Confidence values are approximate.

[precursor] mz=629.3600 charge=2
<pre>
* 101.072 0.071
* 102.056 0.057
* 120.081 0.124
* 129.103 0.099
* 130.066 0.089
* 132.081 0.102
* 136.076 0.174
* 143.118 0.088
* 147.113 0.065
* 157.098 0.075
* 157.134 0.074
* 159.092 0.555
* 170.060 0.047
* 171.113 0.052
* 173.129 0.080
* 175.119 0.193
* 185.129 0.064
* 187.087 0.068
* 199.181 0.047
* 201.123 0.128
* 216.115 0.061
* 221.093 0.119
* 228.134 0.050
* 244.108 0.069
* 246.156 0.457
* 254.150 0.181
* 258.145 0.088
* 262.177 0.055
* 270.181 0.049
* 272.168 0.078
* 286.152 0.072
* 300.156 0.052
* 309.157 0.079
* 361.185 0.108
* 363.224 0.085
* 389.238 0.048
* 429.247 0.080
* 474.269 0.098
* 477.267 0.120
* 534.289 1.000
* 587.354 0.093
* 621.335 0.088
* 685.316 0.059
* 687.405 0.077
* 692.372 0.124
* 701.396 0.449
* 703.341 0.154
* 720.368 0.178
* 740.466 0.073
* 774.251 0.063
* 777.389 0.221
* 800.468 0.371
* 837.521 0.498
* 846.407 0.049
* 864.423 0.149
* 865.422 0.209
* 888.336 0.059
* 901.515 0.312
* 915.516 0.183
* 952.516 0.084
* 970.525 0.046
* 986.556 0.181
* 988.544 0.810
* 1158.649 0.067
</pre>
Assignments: 175.119 y(1)+, 246.156 y(2)+, 361.185 y(3)+, 474.269 y(4)+, 587.354 y(5)+, 701.396 y(6)+, 800.468 y(7)+, 901.515 y(8)+, 988.544 y(9)+, 1158.649 y(11)+, 157.098 b(2)+, 270.181 b(3)+, 970.525 y(9)-H2O+, 129.103 a(2)+, 258.145 GIS internal, 300.156 LDA internal
Candidate sequences:
1. VGISTVNLLDAR (99%)
Chemical formula: C54H96N16O18
Bonds covered: 11 of 11
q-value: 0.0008
Residues the ladder does not order: none

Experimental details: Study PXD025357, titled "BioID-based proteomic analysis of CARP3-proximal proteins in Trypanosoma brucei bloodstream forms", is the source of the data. The sample was obtained from Trypanosoma brucei. Recorded for this sample: material: cells; time: bloodstream form. The enzyme used for digestion was trypsin. Data acquired on Q Exactive. Charge deconvolution was applied to those fragments whose charge was readable.